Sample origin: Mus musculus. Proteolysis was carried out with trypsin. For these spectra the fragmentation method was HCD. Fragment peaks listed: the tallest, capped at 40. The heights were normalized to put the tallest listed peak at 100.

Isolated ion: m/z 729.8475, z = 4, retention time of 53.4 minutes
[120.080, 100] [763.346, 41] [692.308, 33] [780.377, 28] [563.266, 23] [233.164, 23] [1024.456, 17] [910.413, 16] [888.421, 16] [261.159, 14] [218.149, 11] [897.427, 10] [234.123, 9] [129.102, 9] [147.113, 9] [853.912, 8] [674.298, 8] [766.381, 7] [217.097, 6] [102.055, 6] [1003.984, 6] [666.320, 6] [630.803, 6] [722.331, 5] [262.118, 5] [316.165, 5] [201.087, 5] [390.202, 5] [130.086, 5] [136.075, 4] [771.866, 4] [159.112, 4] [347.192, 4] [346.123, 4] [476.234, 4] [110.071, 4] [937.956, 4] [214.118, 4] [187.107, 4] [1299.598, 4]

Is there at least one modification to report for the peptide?
Modifications to report: none.

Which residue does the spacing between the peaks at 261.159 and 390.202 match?
Measured gap 129.043 versus residue mass 129.043: a match to glutamate (E).

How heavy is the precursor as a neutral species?
2915.361 Da = 4 × (m/z − 1.00728).

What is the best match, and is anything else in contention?
FLEEAKNHYQAEVFSVNFAESEEAK
How sure: very high

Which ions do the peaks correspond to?
120.08 is F immonium | 763.35 is y7 | 692.31 is y6 | 780.38 is b13++ | 563.27 is y5 | 233.16 is a2 | 1024.46 is y9 | 910.41 is y8 | 888.42 is b15-H2O++ | 261.16 is b2 | 218.15 is y2 | 897.43 is b15++ | 234.12 is int NF-CO | 129.10 is y1-H2O | 147.11 is y1 | 853.91 is b14++ | 674.30 is y6-H2O | 102.06 is E immonium | 1003.98 is b17++ | 666.32 is b11++ | 630.80 is b10++ | 722.33 is b12-NH3++ | 262.12 is int NF | 201.09 is int EA | 390.20 is b3 | 130.09 is y1-NH3 | 136.08 is Y immonium | 771.87 is b13-NH3++ | 159.11 is int SV-CO | 347.19 is y3 | 346.12 is int ESE | 476.23 is y4 | 110.07 is H immonium | 937.96 is b16-H2O++ | 214.12 is int VN | 187.11 is int SV

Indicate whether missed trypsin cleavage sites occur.
1, after K6.

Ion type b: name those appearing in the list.
b2, b3, b10, b11, b13, b14, b15 and b17.

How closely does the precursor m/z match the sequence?
The theoretical value, m/z 729.8476, yields a relative error of -0.2 ppm.

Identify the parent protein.
Alpha-1-antitrypsin 1-1 (Serpina1a, P07758), residues 148 to 172; it is shared, with other genes numbering 4.